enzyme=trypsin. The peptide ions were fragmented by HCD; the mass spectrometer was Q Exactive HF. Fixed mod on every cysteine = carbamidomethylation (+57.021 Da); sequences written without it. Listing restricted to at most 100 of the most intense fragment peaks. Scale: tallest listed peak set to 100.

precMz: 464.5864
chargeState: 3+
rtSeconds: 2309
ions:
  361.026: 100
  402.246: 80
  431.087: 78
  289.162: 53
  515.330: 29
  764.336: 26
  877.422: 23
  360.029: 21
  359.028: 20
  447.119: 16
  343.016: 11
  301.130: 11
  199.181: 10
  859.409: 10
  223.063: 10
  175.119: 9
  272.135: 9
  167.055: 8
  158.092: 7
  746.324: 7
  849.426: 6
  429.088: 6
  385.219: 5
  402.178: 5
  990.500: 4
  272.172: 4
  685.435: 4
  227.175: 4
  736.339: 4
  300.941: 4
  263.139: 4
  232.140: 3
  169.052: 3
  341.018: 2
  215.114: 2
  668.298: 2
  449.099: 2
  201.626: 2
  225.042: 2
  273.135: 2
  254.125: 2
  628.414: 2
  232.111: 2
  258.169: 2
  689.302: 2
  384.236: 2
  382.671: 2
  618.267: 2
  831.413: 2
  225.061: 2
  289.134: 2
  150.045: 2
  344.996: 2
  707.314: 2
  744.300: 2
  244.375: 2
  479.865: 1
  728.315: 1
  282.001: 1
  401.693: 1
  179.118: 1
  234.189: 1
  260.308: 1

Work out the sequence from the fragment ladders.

The neutral mass is 1390.737 Da for the 3+ precursor at m/z 464.5864.

y ions: C-terminus first, starting mass water plus a proton (19.018):
y1 175.119: +156.101 = R
y2 232.140: +57.021 = G
y3 289.162: +57.022 = G
y4 402.246: +113.084 = L/I
y5 515.330: +113.084 = L/I
y6 628.414: +113.084 = L/I
y7 685.435: +57.021 = G
Last y -> MH+ (whole peptide): 706.31 = a gap, left open

We read the b series from the N-terminus, starting from a proton (1.007):
b2 301.130: +300.123 = maybe H + Y, or N + W; order not shown
b3 402.178: +101.048 = T
b? 707.314: +305.136 = a gap, left open
b? 764.336: +57.022 = G
b? 877.422: +113.086 = L/I
b? 990.500: +113.078 = L/I

From these steps alone: <gap 300.123>T<gap 305.136>GLLLGGR. Each L may be isoleucine.

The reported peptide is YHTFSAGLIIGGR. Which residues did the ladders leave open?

YH accounts for the 300.123 gap (calc. 300.122).
FSA accounts for the 305.136 gap (calc. 305.138).
Total: 1390.736 Da calculated, 1390.737 Da from the precursor.

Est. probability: 99%
Labelled peaks: 158.092 is y1-NH3, 175.119 is y1, 199.181 is internal LI-CO, 201.626 is y4^2, 215.114 is y2-NH3, 227.175 is internal LI, 232.140 is y2, 258.169 is y5^2, 272.135 is y3-NH3, 273.135 is a2, 289.162 is y3, 301.130 is b2, 382.671 is b7^2, 384.236 is y4-H2O, 385.219 is y4-NH3, 402.178 is b3, 402.246 is y4, 515.330 is y5, 618.267 is b5-H2O, 628.414 is y6, 685.435 is y7, 689.302 is b6-H2O, 707.314 is b6, 736.339 is a7, 746.324 is b7-H2O, 764.336 is b7, 849.426 is a8, 859.409 is b8-H2O, 877.422 is b8, 990.500 is b9